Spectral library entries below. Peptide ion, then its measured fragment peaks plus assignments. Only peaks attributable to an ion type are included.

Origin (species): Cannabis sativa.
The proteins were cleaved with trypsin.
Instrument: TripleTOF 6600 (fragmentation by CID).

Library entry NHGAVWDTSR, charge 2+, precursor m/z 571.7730
[110.071,21] <imm(H)>
[158.091,3] <y1-NH3+>
[159.093,6] <imm(W)>
[195.085,5] <internal HG>
[228.135,3] <internal GAV>
[235.081,14] <b2-NH3+>
[252.109,38] <b2+>
[262.148,3] <y2+>
[309.126,3] <b3+>
[363.142,8] <b4-NH3+>
[363.196,9] <y3+>
[380.171,8] <b4+>
[462.209,3] <b5-NH3+>
[478.221,3] <y4+>
[514.741,9] <y9++>
[562.755,5] <parent-H2O++>
[563.256,19] <parent-NH3++>
[664.300,24] <y5+>
[763.377,9] <y6+>
[834.396,9] <y7+>
[891.429,100] <y8+>
Assignment confidence: 99%

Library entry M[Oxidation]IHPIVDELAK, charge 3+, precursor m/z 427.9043
[102.055,7] <imm(E)>
[104.052,4] <imm(M)>
[110.070,12] <imm(H)>
[129.102,9] <y1-H2O+>
[130.086,7] <y1-NH3+>
[147.114,12] <y1+>
[233.136,9] <a2+>
[288.158,7] <y5++>
[310.213,5] <internal PIV>
[331.233,20] <y3+>
[334.187,24] <b3-CH4SO+>
[398.181,16] <b3+>
[406.570,70] <parent-CH4SO+++>
[442.269,5] <y4-H2O+>
[442.758,14] <y8++>
[557.287,8] <y5-H2O+>
[575.304,93] <y5+>
[608.330,12] <b5+>
[674.375,100] <y6+>
[884.498,7] <y8+>
Assignment confidence: 95%

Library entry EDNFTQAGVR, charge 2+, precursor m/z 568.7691
[102.056,12] <a1+>
[120.081,17] <imm(F)>
[227.066,12] <b2-H2O+>
[331.210,17] <y3+>
[341.109,17] <b3-H2O+>
[359.116,8] <b3+>
[402.245,17] <y4+>
[504.242,8] <y9++>
[530.300,25] <y5+>
[631.352,100] <y6+>
[760.412,12] <y7-H2O+>
[778.410,12] <y7+>
[874.449,12] <y8-H2O+>
[875.436,12] <y8-NH3+>
[892.464,17] <y8+>
[989.460,8] <y9-H2O+>
Assignment confidence: 99%

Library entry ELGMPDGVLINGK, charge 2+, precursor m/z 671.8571
[104.053,3] <imm(M)>
[129.103,8] <y1-H2O+>
[147.112,3] <y1+>
[204.137,5] <y2+>
[213.088,8] <internal PD>
[215.136,29] <a2+>
[225.125,38] <b2-H2O+>
[270.183,7] <internal GVL>
[282.144,12] <b3-H2O+>
[300.158,65] <b3+>
[301.146,10] <y3-NH3+>
[318.181,17] <y3+>
[369.173,12] <internal PDGV>
[431.190,5] <b4+>
[431.260,18] <y4+>
[456.754,7] <y9++>
[544.346,18] <y5+>
[700.441,7] <y7+>
[815.454,13] <y8+>
[895.488,8] <y9-NH3+>
[912.509,100] <y9+>
[1100.599,8] <y11+>
Assignment confidence: 99%